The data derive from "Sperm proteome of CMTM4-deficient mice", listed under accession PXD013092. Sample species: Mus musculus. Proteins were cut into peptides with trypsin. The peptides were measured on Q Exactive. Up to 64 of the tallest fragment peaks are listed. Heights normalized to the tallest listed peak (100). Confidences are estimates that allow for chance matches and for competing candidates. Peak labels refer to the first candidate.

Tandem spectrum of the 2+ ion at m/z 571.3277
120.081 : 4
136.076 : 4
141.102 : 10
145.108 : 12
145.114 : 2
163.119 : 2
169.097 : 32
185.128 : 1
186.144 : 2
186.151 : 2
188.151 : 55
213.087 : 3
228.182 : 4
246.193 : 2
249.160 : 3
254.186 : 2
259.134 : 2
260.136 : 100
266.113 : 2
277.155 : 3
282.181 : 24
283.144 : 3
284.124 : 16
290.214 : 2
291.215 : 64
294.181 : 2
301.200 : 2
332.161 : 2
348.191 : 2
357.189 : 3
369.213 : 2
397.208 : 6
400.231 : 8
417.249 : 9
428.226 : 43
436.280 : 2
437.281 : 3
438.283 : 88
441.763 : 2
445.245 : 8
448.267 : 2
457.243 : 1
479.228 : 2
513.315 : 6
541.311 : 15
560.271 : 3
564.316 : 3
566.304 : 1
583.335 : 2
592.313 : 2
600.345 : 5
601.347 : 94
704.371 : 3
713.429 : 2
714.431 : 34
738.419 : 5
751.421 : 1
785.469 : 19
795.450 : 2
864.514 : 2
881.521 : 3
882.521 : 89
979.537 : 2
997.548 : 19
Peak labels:
120.081  immonium F
136.076  immonium Y
141.102  internal PA-28
145.108  whole tag
169.097  internal PA
185.128  internal AI
249.160  internal IY-28
260.136  b(1)
277.155  internal IY
282.181  internal PAI
291.215  y(1)
348.191  internal AIY
357.189  b(2)
400.231  a(3)
428.226  b(3)
438.283  y(2)
441.763  y(6)(2+)
445.245  internal PAIY
513.315  a(4)
541.311  b(4)
583.335  y(3)-18
592.313  internal PAIYF
601.347  y(3)
704.371  b(5)
714.431  y(4)
785.469  y(5)
882.521  y(6)
First choice: (itraq4)-DPAIYFK(itraq4) [99%]
Modified residues: an iTRAQ 4-plex tag on the N-terminus and an iTRAQ 4-plex tag on K7
Molecular formula: C50[13C]6H84N10[15N]2O13
Precursor mass error: -1.3 ppm
Share of listed intensity explained: 79%
From protein: Calreticulin (Calr, P14211)
Residues: 18-24